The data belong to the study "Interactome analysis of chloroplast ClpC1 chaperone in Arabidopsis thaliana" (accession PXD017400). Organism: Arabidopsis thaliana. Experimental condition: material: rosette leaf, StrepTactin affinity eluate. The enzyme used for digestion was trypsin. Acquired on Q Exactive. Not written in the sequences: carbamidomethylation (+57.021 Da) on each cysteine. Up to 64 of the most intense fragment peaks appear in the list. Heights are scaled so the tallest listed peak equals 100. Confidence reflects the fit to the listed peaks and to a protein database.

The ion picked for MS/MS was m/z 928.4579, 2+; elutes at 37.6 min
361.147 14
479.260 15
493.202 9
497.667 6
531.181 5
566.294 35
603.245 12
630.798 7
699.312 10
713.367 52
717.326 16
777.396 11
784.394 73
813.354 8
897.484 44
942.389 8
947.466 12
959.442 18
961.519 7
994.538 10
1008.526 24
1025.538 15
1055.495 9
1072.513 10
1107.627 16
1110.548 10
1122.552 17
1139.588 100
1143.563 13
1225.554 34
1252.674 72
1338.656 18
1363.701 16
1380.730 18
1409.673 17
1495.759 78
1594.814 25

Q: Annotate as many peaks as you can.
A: 1139.588 is y10, 1495.759 is y13, 784.394 is y7, 1252.674 is y11, 713.367 is y6, 897.484 is y8, 566.294 is y5, 1594.814 is y14, 1008.526 is y9-NH3, 1380.730 is y12, 959.442 is b8, 1122.552 is y10-NH3, 717.326 is b6, 1363.701 is y12-NH3, 479.260 is y4, 1025.538 is y9, 361.147 is b3, 1143.563 is b10, 1072.513 is b9, 699.312 is b6-H2O, 1055.495 is b9-NH3, 942.389 is b8-NH3, 813.354 is b7-H2O

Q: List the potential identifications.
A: TCVDQLNQIAFSFNAK - 0.99

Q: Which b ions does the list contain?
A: b3, b6, b8, b9 and b10.

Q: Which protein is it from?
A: GDSL esterase/lipase At5g45950 (At5g45950, Q9FJ41), residues 244 to 259; the same sequence is also encoded elsewhere (other genes: 2).

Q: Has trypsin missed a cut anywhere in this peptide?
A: No, none.